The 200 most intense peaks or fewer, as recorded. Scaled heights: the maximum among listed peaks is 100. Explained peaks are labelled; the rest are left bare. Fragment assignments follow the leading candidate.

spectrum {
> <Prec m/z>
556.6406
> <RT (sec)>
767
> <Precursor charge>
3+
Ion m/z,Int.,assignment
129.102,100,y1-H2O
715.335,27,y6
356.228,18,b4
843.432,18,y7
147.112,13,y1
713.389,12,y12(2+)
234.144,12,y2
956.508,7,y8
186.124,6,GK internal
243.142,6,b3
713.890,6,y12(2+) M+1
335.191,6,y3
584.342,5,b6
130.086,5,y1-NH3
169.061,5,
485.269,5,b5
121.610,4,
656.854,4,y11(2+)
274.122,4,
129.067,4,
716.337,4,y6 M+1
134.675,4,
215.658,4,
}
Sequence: GGKIEVQLKNEHTSK
Chance of being right: 99%
Other possibilities: n/a
Modifications: none
Elemental formula: C71H122N22O24
Calculated monoisotopic mass: 1666.9002 Da
Mass error: -0.2 ppm
Explained intensity: 91%
Cleavages seen: 10 of 14
From protein: Vitamin K-dependent protein S (PROS1, P07225)
Observed mass: 1666.900 Da
Order not shown by the fragments: G1-K3, N10-H12

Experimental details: Source organism: Homo sapiens. Plasma depleted of six abundant proteins (Hu6 affinity cartridge), short SDS-PAGE migration, single band excised, trypsin digestion, label-free LC-MS/MS on Q Exactive HF. Sample conditions: material: depleted plasma; treatment: adalimumab; clinical group: axial spondyloarthritis, non-responder. The peptides result from digestion with trypsin. MS instrument: Q Exactive HF.